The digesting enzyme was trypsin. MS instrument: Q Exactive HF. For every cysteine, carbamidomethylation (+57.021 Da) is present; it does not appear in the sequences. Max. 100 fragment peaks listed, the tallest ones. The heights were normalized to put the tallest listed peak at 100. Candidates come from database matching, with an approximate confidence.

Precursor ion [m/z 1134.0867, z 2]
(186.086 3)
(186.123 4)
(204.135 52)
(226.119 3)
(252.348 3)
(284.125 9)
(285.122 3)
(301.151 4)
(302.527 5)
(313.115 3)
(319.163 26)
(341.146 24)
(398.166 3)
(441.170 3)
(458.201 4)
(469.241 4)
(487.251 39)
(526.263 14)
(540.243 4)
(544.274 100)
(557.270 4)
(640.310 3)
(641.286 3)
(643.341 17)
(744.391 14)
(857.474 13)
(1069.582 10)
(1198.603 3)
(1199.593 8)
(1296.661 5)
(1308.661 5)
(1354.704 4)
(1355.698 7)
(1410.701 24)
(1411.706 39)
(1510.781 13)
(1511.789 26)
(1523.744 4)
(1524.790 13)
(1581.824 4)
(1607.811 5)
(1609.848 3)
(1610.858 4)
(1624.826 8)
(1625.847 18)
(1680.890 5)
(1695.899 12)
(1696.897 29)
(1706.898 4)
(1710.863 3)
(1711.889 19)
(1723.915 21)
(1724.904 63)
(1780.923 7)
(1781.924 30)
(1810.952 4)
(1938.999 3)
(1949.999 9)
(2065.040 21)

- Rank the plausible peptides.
  ANGSQVTVGVRPEDITVGPADGK, probability 99%

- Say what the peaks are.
  186.086	b2
186.123	y2-H2O
204.135	y2
226.119	GPA internal
284.125	PAD internal
301.151	y3-H2O
313.115	b4-NH3
319.163	y3
341.146	GPAD internal
441.170	b5-NH3
458.201	b5
469.241	y5-H2O
487.251	y5
526.263	y6-H2O
540.243	b6-NH3
544.274	y6
557.270	b6
640.310	b7-H2O
641.286	b7-NH3
643.341	y7
744.391	y8
857.474	y9
1069.582	b11
1198.603	y12
1354.704	y13
1410.701	b14
1411.706	b14 13C
1510.781	y15
1607.811	b16-NH3
1609.848	y16
1610.858	y16 13C
1624.826	b16
1695.899	a17
1723.915	b17
1780.923	b18
2065.040	y21-NH3

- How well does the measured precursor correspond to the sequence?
  Theoretical m/z 1134.0849; mass error +1.5 ppm.

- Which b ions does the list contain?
  b2, b5, b6, b11, b14, b16, b17 and b18.

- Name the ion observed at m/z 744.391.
  The ion at m/z 744.391 is y8, corresponding to the last 8 residues (TVGPADGK), charge 1+.